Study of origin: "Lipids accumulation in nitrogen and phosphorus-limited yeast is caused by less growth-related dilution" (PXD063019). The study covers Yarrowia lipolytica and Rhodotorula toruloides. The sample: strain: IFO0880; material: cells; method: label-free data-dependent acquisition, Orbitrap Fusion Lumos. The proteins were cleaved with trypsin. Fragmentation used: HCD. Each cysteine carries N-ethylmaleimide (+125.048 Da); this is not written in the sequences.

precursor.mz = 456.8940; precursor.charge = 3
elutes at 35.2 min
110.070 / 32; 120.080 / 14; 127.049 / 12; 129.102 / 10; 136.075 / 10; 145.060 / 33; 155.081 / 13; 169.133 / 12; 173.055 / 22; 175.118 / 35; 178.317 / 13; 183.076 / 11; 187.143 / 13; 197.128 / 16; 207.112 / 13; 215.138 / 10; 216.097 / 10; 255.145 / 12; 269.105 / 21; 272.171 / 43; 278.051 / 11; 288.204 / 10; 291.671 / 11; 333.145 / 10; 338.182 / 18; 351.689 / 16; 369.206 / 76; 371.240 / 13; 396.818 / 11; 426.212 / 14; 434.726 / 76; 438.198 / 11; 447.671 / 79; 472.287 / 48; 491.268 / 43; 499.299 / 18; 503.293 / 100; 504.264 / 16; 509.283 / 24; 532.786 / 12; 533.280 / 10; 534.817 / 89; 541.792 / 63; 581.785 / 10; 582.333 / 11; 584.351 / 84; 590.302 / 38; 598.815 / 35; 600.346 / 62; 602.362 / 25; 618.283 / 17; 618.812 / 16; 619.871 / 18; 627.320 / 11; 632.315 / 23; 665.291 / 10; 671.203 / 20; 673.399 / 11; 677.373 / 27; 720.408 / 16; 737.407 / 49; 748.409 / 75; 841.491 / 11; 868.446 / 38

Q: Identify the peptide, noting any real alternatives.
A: DGNTLMHQTVPR
Estimated confidence: secure

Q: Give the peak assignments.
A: 175.118 is y1, 272.171 is y2, 371.240 is y3, 472.287 is y4, 600.346 is y5, 737.407 is y6, 369.206 is y6^2, 868.446 is y7, 434.726 is y7^2, 491.268 is y8^2, 541.792 is y9^2, 598.815 is y10^2, 627.320 is y11^2, 173.055 is b2, 255.145 is y2-17, 582.333 is y5-18, 291.671 is y5-18^2, 426.212 is y7-17^2, 532.786 is y9-18^2, 533.280 is y9-17^2, 590.302 is y10-17^2, 618.812 is y11-17^2, 145.060 is a2, 169.133 is internal VP-28, 187.143 is internal TL-28, 197.128 is internal VP, 215.138 is internal TL, 216.097 is internal NT, 269.105 is internal MH, 110.070 is immonium H